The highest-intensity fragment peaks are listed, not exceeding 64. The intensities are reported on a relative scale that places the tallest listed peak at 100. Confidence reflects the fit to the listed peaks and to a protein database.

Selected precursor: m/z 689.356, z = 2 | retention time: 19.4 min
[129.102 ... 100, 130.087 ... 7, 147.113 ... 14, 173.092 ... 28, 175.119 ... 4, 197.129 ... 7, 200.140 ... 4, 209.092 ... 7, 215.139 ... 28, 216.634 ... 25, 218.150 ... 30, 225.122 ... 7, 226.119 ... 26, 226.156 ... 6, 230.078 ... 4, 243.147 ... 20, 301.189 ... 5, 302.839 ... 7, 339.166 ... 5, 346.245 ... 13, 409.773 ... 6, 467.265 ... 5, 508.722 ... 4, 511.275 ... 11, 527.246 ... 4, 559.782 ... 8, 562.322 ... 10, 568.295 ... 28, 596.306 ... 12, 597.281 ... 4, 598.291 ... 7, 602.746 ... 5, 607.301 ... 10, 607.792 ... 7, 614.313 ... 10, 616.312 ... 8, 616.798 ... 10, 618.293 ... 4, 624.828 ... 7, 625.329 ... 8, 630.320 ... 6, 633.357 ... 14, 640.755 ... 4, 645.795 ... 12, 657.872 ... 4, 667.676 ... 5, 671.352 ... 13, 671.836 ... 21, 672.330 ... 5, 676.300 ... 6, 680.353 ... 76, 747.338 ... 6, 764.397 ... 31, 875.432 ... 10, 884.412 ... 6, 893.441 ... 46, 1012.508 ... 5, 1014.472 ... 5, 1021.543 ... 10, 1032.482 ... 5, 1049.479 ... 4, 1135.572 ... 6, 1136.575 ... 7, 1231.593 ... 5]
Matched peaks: {"147.11": "y1+", "218.15": "y2+", "346.25": "y3+", "562.32": "y5+", "633.36": "y6+", "764.40": "y7+", "893.44": "y8+", "1021.54": "y9+", "511.28": "y9++", "1135.57": "y10+", "568.30": "y10++", "624.83": "y11++", "614.31": "b5+", "1032.48": "b9+", "1231.59": "b11+", "616.31": "b11++", "129.10": "y1-H2O+", "130.09": "y1-NH3+", "200.14": "y2-H2O+", "875.43": "y8-H2O+", "559.78": "y10-NH3++", "225.12": "b2-H2O+", "339.17": "b3-H2O+", "467.27": "b4-H2O+", "596.31": "b5-H2O+", "597.28": "b5-NH3+", "1014.47": "b9-H2O+", "607.30": "b11-H2O++", "607.79": "b11-NH3++", "215.14": "a2+", "680.35": "prec-H2O++", "243.15": "NK internal", "625.33": "y11++ iso1", "1136.58": "y10+ iso1"}
Best hit: ELNKEMASEKAK (0.99)
PTMs: none; Molecular formula: C57H100N16O21S; Monoisotopic mass: 1376.6970 Da; Bond coverage: 10 of 11; Protein match: Ribosome-binding protein 1 (Rrbp1, Q99PL5); Position in protein: 928-939; Protein's organism: Mus musculus; Residues the ladder does not order: S8-E9

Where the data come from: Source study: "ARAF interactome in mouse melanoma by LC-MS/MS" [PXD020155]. Taxon: Mus musculus. Sample conditions: strain: NRAS-mutated mouse melanoma cells; material: cultured melanoma cells; medium: HAM F-12 with 10% fetal bovine serum; extract: anti-ARAF immunoprecipitation, on-bead tryptic digest. The peptides result from digestion with trypsin. The instrument was Q Exactive HF-X, and the fragmentation method was HCD.